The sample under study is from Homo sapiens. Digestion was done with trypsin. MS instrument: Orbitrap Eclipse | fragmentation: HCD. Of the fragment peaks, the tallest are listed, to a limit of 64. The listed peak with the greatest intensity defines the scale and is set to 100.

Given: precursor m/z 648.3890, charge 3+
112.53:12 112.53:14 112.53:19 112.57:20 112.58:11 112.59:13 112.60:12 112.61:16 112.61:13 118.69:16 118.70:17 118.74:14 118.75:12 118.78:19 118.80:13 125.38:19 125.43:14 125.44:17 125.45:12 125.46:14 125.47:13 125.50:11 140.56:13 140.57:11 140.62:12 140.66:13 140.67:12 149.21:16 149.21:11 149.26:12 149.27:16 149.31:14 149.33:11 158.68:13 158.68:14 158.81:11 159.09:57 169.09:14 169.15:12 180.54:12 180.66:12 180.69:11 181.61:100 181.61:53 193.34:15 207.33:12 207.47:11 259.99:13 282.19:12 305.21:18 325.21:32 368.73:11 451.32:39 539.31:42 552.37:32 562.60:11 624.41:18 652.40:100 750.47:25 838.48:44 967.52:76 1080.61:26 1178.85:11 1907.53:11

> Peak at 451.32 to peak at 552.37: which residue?
Gap 101.05: threonine (T), residue mass 101.05.

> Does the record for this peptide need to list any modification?
Yes, the peptide carries a TMTpro tag on the N-terminus and a TMTpro tag on K11.

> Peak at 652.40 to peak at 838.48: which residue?
For a gap of 186.08, the match is tryptophan (W), with residue mass 186.08.

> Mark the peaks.
b3 652.40, b5 967.52, Imm-W 159.09, b4 838.48, b2 539.31, y1 451.32, y3++ 325.21, y2 552.37, b6 1080.61, y4 750.47, a3 624.41, cleaved tag 305.21

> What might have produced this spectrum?
(tmtpro)-SFIWELITPTK(tmtpro)
How sure: confident